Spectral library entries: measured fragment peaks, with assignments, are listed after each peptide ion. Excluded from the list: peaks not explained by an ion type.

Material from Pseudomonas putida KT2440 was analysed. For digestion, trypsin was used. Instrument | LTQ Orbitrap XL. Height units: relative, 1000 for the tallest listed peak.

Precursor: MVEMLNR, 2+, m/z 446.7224
72.081;629 = imm. V
86.097;492 = imm. L/I
104.053;383 = imm. M
175.119;256 = y1
203.121;1000 = a2
231.115;193 = b2
533.281;176 = y4
662.327;587 = y5
761.396;66 = y6
Certainty: secure

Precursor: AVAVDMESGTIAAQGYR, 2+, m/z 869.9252
143.117;427 = a2
171.112;735 = b2
242.149;1000 = b3
286.138;251 = int AVD
395.200;112 = y3
523.261;94 = y4
594.298;293 = y5
665.335;449 = y6
778.423;181 = y7
879.459;48 = y8
936.489;495 = y9
1023.519;883 = y10
1152.567;571 = y11
1283.599;395 = y12
1398.625;961 = y13
1497.687;53 = y14
Certainty: secure

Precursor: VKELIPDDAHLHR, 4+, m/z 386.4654
110.071;178 = imm. H
175.119;532 = y1
312.178;375 = y2
317.183;103 = y5^2+
320.826;255 = y8^3+
328.114;157 = int PDD
374.697;243 = y6^2+
425.264;414 = y3
432.208;376 = y7^2+
470.298;192 = b4
471.733;40 = y8-18^2+
480.736;1000 = y8^2+
536.209;40 = int PDDAH
562.321;181 = y4
633.359;113 = y5
748.392;95 = y6
863.411;252 = y7
Certainty: secure